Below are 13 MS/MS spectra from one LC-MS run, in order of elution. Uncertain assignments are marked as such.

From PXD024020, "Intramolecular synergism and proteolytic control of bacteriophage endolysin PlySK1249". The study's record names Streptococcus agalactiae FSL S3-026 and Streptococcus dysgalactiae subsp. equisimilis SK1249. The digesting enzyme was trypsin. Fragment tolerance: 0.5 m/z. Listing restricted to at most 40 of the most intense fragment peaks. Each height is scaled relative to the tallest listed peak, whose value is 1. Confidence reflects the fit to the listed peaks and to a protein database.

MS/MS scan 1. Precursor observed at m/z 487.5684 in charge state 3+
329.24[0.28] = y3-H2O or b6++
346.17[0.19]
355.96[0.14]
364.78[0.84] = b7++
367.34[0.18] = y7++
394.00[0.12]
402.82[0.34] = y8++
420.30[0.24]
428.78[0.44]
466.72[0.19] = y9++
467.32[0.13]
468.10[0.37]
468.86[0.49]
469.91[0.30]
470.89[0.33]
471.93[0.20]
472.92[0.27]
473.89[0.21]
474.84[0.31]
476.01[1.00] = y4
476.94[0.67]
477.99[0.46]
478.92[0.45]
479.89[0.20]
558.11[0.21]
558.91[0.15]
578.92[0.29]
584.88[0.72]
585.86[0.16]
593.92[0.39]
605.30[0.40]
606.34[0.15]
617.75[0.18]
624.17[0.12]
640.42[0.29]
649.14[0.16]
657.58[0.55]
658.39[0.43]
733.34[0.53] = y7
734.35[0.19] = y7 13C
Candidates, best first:
  EEAAQQAASVEEAK [long shot, 30%]

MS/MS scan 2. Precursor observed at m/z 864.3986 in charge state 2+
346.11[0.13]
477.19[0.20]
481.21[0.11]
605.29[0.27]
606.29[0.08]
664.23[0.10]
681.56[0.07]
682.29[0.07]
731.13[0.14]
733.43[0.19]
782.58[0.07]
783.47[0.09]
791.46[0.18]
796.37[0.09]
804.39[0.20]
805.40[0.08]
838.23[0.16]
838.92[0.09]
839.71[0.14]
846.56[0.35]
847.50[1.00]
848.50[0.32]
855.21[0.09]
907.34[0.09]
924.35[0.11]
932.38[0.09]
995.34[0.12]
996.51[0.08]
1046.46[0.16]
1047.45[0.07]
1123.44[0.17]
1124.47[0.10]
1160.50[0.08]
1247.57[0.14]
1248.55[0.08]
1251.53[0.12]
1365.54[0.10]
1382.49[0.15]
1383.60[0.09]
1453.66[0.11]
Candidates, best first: unassigned

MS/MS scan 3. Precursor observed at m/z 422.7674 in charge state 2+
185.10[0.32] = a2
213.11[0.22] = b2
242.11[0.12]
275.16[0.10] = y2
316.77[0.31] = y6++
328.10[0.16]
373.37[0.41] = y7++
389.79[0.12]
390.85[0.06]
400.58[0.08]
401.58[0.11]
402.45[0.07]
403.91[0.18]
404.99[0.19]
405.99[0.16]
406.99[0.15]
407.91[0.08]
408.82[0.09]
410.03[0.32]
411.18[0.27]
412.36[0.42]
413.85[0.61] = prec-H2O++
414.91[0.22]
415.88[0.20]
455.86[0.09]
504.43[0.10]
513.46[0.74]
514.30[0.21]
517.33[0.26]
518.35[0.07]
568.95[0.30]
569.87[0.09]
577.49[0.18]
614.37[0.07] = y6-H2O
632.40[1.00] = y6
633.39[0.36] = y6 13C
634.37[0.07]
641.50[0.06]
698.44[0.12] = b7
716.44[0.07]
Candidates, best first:
  VLSNGVKK [likely, 75%]
  VLNTAKAK [long shot, 5%]
Another sequence also explains some of the peaks.

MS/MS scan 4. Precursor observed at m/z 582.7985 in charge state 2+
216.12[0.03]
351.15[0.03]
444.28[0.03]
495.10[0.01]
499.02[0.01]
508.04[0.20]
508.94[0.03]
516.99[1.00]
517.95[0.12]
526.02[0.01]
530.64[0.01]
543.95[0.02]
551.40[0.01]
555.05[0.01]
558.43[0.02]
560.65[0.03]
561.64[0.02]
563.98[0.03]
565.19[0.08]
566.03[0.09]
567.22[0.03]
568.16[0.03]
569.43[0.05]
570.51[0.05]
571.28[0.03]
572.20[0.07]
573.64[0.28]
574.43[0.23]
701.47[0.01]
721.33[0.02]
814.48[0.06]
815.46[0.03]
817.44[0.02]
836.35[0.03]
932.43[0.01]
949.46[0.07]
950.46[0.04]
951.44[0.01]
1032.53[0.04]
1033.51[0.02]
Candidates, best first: unknown

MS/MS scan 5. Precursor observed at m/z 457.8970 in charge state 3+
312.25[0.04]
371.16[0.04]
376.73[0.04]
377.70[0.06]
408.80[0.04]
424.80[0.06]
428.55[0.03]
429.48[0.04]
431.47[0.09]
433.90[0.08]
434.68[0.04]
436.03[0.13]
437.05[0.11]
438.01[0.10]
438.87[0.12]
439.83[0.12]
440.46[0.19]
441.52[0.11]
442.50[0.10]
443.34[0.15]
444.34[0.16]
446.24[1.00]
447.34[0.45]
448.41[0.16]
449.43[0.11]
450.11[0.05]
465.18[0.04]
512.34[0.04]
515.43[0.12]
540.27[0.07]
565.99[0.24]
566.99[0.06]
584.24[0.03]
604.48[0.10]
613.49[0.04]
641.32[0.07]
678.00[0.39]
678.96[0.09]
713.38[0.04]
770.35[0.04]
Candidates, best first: unidentified

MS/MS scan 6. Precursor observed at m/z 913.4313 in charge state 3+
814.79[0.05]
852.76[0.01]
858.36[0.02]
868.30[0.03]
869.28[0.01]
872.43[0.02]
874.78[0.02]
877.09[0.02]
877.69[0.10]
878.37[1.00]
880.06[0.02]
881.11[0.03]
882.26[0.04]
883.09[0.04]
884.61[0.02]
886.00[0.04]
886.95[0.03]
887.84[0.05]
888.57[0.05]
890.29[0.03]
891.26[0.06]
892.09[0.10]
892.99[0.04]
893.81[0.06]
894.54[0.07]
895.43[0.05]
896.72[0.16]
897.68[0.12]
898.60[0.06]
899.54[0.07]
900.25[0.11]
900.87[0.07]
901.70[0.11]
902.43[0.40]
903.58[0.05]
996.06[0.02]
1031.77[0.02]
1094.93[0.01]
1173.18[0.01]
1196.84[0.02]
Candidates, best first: unknown

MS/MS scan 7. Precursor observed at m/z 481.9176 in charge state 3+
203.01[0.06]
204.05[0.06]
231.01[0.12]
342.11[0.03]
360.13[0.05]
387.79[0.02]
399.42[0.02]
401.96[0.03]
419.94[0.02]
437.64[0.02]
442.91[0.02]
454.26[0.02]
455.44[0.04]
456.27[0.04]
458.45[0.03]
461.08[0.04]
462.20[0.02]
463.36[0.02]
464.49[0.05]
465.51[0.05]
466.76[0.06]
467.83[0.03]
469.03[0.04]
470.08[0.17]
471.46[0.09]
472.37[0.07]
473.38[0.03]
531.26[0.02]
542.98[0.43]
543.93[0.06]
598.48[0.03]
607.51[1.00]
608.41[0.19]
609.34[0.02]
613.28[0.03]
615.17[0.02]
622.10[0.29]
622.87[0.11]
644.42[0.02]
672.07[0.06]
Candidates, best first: no peptide assigned

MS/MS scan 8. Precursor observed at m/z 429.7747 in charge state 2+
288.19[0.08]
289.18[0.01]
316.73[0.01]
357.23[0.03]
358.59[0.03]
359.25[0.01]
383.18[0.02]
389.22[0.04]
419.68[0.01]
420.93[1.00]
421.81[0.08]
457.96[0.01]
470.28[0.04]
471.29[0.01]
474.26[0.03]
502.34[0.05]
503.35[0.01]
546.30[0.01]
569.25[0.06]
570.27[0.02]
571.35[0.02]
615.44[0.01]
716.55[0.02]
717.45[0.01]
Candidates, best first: unknown

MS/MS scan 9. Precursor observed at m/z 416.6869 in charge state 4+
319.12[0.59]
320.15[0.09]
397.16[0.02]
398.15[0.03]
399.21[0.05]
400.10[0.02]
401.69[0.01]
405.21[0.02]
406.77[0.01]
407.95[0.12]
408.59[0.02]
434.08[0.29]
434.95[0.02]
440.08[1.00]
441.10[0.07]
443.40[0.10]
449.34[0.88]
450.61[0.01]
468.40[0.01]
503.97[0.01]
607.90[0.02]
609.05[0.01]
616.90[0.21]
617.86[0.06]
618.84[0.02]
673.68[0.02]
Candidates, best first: no confident match

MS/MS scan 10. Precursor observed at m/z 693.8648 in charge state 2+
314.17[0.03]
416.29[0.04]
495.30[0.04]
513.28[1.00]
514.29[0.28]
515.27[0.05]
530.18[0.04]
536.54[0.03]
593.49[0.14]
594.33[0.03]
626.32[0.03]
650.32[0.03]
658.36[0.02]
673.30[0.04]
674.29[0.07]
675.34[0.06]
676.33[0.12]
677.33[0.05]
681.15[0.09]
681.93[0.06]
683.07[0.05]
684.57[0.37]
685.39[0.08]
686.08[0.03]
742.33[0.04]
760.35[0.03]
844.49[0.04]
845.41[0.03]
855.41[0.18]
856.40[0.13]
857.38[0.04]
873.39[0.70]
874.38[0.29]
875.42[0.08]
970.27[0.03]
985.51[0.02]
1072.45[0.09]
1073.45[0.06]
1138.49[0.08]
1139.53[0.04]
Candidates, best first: unidentified

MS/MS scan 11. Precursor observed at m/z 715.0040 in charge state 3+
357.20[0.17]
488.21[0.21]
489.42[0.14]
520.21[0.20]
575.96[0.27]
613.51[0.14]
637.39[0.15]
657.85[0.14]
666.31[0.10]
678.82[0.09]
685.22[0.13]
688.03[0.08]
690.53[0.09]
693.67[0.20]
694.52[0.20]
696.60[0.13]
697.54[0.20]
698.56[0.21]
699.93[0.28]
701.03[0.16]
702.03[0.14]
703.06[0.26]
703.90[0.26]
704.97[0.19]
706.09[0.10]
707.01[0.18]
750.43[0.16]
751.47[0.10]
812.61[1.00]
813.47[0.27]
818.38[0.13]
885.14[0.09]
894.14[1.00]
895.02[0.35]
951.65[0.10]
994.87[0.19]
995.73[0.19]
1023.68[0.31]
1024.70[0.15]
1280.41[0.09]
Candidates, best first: none found

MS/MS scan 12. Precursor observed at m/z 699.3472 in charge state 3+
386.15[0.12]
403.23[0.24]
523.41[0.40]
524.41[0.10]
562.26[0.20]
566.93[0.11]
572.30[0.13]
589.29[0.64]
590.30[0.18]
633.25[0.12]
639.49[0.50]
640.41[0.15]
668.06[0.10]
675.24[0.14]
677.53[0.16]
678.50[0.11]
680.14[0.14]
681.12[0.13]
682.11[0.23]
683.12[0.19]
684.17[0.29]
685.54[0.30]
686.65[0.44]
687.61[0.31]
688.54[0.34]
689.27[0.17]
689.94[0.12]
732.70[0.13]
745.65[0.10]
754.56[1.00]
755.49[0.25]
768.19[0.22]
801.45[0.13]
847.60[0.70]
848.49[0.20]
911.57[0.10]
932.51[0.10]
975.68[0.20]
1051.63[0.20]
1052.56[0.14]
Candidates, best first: unassigned

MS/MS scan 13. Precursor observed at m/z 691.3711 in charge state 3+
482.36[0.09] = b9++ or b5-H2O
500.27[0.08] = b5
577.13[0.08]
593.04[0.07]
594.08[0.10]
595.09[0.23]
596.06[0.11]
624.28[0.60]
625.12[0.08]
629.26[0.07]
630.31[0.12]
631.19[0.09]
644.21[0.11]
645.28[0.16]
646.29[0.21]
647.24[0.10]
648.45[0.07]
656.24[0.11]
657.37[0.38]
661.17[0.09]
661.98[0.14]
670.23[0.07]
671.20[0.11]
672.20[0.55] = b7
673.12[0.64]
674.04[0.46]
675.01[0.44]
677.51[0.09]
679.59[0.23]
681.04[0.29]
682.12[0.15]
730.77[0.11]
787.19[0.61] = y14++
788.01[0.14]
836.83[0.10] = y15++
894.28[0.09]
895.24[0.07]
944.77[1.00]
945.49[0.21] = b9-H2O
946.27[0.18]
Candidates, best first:
  TAEVVGDYKTLKAAYDSIK [long shot, 25%]